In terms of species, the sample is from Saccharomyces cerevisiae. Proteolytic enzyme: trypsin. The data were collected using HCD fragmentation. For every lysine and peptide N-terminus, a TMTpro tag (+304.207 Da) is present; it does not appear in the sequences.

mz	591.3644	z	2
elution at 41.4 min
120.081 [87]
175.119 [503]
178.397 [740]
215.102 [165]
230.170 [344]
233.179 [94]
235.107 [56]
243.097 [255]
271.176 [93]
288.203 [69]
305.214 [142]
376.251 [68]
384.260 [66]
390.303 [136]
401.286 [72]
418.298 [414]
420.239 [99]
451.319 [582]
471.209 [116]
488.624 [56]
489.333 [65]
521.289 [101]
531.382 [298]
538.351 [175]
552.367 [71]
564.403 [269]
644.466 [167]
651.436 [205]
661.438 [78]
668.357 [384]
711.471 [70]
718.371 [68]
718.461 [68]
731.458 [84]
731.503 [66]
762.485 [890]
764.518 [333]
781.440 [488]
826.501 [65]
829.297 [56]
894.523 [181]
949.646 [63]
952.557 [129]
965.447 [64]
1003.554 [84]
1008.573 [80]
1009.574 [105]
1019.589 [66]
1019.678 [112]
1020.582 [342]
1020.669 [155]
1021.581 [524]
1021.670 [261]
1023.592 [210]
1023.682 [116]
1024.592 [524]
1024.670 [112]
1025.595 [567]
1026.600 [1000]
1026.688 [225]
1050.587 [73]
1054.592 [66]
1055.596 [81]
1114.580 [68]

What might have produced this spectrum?
DTFLILR [confident]

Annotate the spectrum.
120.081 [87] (F immonium)
175.119 [503] (y1+)
178.397 [740] (?)
215.102 [165] (?)
230.170 [344] (?)
233.179 [94] (?)
235.107 [56] (?)
243.097 [255] (?)
271.176 [93] (y2-NH3+)
288.203 [69] (y2+)
305.214 [142] (tag ion)
376.251 [68] (?)
384.260 [66] (y3-NH3+)
390.303 [136] (?)
401.286 [72] (y3+)
418.298 [414] (?)
420.239 [99] (b1+)
451.319 [582] (?)
471.209 [116] (?)
488.624 [56] (?)
489.333 [65] (?)
521.289 [101] (b2+)
531.382 [298] (?)
538.351 [175] (?)
552.367 [71] (?)
564.403 [269] (?)
644.466 [167] (?)
651.436 [205] (?)
661.438 [78] (y5+)
668.357 [384] (b3+)
711.471 [70] (?)
718.371 [68] (?)
718.461 [68] (?)
731.458 [84] (?)
731.503 [66] (?)
762.485 [890] (y6+)
764.518 [333] (?)
781.440 [488] (b4+)
826.501 [65] (?)
829.297 [56] (?)
894.523 [181] (b5+)
949.646 [63] (?)
952.557 [129] (?)
965.447 [64] (?)
1003.554 [84] (?)
1008.573 [80] (?)
1009.574 [105] (?)
1019.589 [66] (?)
1019.678 [112] (?)
1020.582 [342] (?)
1020.669 [155] (?)
1021.581 [524] (?)
1021.670 [261] (?)
1023.592 [210] (?)
1023.682 [116] (?)
1024.592 [524] (?)
1024.670 [112] (?)
1025.595 [567] (?)
1026.600 [1000] (?)
1026.688 [225] (?)
1050.587 [73] (?)
1054.592 [66] (?)
1055.596 [81] (?)
1114.580 [68] (?)

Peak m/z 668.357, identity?
Peak m/z 668.357 -> b3+: the first 3 residues (DTF), charge 1+.

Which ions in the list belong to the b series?
b1, b2, b3, b4 and b5.